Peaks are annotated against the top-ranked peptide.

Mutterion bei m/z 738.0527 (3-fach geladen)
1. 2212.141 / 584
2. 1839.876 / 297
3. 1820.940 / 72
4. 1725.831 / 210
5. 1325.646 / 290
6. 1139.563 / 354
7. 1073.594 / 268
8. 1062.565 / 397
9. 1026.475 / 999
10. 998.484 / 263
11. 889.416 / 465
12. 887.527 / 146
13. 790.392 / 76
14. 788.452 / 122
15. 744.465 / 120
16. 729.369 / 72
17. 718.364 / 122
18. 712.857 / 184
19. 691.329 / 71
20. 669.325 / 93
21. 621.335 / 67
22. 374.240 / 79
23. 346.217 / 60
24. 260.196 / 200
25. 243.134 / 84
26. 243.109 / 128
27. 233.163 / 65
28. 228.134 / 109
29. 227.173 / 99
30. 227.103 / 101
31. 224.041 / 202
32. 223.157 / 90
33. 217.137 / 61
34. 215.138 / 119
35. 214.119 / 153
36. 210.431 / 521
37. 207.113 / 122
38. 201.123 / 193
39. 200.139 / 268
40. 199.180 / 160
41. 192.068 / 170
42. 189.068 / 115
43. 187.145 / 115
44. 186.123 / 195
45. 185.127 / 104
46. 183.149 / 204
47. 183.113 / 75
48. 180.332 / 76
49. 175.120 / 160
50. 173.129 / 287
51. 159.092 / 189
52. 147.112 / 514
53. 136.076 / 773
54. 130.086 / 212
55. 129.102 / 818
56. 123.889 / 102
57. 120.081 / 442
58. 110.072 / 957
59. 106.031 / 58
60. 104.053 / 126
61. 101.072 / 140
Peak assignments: 147.11 = y1 +K | 260.20 = y2 +L | 187.15 = y3++ +L | 788.45 = y7 | 887.53 = y8 +V | 1073.59 = y9 +W | 889.42 = b8 | 1026.48 = b9 +H | 1139.56 = b10 +L | 1325.65 = b11 +W | 712.86 = b12++ +V | 1725.83 = b15 +VSD | 1839.88 = b16 +N | 129.10 = y1-H2O | 130.09 = y1-NH3 | 201.12 = a2 | 998.48 = a9 | 2212.14 = parent | 200.14 = int(NL-CO) | 228.13 = int(NL) | 243.11 = int(ANG) | 110.07 = Imm-H | 120.08 = Imm-F | 159.09 = Imm-W
Assignment: DLDRANGFHLWVVSDNLLK, probability 0.99
Mods: none | Molecular formula: C100H154N28O29 | Precursor mass error: -3.3 ppm | Bonds covered: 9 of 18 | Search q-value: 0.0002 | Observed mass: 2211.136 Da | Order not shown by the fragments: D1-F8, V13-D15

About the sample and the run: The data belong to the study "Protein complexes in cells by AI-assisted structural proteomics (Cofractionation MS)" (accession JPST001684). organism=Bacillus subtilis subsp. subtilis str. 168. Conditions of this sample: strain: 168. Peptides were generated by digestion with trypsin. The data come from Q Exactive.